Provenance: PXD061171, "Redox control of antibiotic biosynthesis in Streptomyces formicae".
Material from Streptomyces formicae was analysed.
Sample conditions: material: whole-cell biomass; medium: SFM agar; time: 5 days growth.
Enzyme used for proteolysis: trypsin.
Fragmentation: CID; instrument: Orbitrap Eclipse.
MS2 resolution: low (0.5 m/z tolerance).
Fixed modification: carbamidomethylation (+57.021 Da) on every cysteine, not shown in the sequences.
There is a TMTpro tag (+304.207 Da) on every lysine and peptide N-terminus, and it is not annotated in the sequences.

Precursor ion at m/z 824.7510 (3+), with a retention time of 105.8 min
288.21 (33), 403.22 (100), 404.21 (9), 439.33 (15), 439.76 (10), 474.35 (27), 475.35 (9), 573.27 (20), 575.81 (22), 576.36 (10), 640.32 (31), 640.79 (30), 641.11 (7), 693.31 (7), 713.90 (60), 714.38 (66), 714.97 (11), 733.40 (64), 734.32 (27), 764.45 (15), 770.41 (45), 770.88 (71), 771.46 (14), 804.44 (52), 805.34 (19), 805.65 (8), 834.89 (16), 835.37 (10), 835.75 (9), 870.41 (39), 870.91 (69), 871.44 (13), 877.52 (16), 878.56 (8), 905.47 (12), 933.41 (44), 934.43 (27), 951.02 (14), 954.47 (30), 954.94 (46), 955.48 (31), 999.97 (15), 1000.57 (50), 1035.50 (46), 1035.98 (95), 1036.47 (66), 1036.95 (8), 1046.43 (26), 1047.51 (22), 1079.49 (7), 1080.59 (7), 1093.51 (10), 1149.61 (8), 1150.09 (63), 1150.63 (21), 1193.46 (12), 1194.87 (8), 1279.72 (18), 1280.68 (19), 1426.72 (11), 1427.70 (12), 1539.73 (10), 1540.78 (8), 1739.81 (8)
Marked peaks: y2 (288.21); y3 (403.22); y4 (474.35); y5 (573.27); y6 (733.40); y7 (804.44); y8 (933.41); y9 (1046.43); y10 (1193.46); b4 (693.31); b5 (764.45); b6 (877.52); b6++ (439.33); b8 (1079.49); b9 (1150.63); b9++ (575.81); b10 (1279.72); b10++ (640.32); b11 (1426.72); b11++ (713.90); b12 (1539.73); b12++ (770.88); b13++ (834.89); b14 (1739.81); b14++ (870.91); b16++ (999.97); b17++ (1035.98); b18++ (1093.51); b19++ (1149.61); y3 13C (404.21); y4 13C (475.35); y6 13C (734.32); y7 13C (805.34); b6 13C (878.56); y8 13C (934.43); y9 13C (1047.51); b12 13C (1540.78)
First choice: GPYAALSDAEFIEACVADLR (confidence 99%)
PTMs: only the fixed ones | Calculated monoisotopic mass: 2471.2327 Da | Explained intensity: 60% | Bond coverage: 15 of 19 | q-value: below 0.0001 | Species: Streptomyces formicae | Precursor neutral mass: 2471.231 Da | Order not shown by the fragments: G1-A4, S7-D8